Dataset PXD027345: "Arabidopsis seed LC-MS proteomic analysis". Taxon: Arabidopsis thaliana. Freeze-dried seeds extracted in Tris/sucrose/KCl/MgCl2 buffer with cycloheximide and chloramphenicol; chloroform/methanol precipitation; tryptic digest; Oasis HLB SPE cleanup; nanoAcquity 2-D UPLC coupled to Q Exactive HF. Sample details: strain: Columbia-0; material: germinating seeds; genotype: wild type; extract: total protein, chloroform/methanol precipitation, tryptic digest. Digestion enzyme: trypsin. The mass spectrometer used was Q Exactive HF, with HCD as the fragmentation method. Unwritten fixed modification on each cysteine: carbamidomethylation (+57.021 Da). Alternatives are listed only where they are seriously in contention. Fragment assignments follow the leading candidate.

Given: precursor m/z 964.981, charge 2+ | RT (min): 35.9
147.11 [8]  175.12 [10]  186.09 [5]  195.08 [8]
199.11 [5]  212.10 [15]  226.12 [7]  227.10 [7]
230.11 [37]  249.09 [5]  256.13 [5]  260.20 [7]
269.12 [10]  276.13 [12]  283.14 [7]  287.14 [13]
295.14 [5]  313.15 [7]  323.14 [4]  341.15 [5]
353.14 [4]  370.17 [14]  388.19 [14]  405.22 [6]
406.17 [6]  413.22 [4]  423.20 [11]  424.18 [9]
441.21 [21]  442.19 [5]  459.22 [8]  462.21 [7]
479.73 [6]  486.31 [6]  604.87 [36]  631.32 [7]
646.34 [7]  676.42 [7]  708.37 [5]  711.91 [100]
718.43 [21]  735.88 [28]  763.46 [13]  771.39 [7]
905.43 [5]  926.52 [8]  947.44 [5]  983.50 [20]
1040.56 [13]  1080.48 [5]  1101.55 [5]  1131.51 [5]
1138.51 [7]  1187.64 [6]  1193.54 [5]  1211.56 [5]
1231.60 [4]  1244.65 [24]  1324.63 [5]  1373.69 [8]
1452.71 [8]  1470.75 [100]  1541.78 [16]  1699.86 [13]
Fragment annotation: 1470.75 [y13] | 230.11 [b2] | 735.88 [y13^2] | 1244.65 [y11] | 441.21 [b5-18] | 1541.78 [y14] | 212.10 [b2-18] | 388.19 [b4] | 370.17 [b4-18] | 1040.56 [y9] | 763.46 [y7] | 287.14 [b3] | 1699.86 [y16] | 269.12 [b3-18] | 459.22 [b5] | 926.52 [y8] | 1373.69 [y12] | 147.11 [y1] | 260.20 [y2] | 227.10 [int PE] | 676.42 [y6] | 771.39 [y14^2] | 1187.64 [y10] | 442.19 [b5-17] | 199.11 [int PE-28] | 186.09 [int QG]
Likeliest peptide: TQGTAPEGFNYSTTTLLK
How sure: 90%
Modifications: none
Monoisotopic mass: 1927.9527 Da
Share of listed intensity explained: 51%
Backbone bonds with an ion: 13 of 17
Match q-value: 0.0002
Measured neutral mass: 1927.947 Da